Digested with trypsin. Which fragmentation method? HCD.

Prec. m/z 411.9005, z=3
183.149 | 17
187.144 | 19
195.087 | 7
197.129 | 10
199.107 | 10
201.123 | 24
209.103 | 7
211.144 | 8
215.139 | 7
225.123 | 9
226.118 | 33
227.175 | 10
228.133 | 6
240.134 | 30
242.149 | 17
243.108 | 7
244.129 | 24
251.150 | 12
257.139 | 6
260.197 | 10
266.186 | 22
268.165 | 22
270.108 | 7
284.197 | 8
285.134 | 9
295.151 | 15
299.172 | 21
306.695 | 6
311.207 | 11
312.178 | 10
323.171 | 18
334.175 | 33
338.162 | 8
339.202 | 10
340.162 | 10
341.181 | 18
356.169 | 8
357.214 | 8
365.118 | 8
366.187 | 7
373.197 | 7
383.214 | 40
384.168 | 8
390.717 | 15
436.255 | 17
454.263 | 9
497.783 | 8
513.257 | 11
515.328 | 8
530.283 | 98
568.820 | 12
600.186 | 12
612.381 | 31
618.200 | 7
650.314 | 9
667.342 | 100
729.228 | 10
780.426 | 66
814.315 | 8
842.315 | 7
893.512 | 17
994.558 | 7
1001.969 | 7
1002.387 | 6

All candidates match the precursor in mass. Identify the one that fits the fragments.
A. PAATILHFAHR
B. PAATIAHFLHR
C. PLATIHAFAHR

Selected: A, PAATILHFAHR. Tally of matched b and y ions: 14 for A, 11 for B and 5 for C.

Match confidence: very strong, 99%
Fragment assignments:
- y2 +HR, 312.178
- y3 +A, 383.214
- y4 +F, 530.283
- y5 +H, 667.342
- y5^2+, 334.175
- y6 +L, 780.426
- y6^2+, 390.717
- y7 +I, 893.512
- y8 +T, 994.558
- y8^2+, 497.783
- y10^2+ +AA, 568.820
- b3 +PAA, 240.134
- b4 +T, 341.181
- b5 +I, 454.263
- y2-NH3, 295.151
- y3-NH3, 366.187
- y4-NH3, 513.257
- y5-NH3, 650.314
- b4-H2O, 323.171
- b5-H2O, 436.255
- int(TI-CO), 187.144
- int(TI-H2O), 197.129
- int(AH), 209.103
- int(TI), 215.139
- int(AAT-H2O), 226.118
- int(IL), 227.175
- int(AAT), 244.129
- int(LH), 251.150
- int(HF-CO), 257.139
- int(HF), 285.134
- int(HFA), 356.169
- int(AATI), 357.214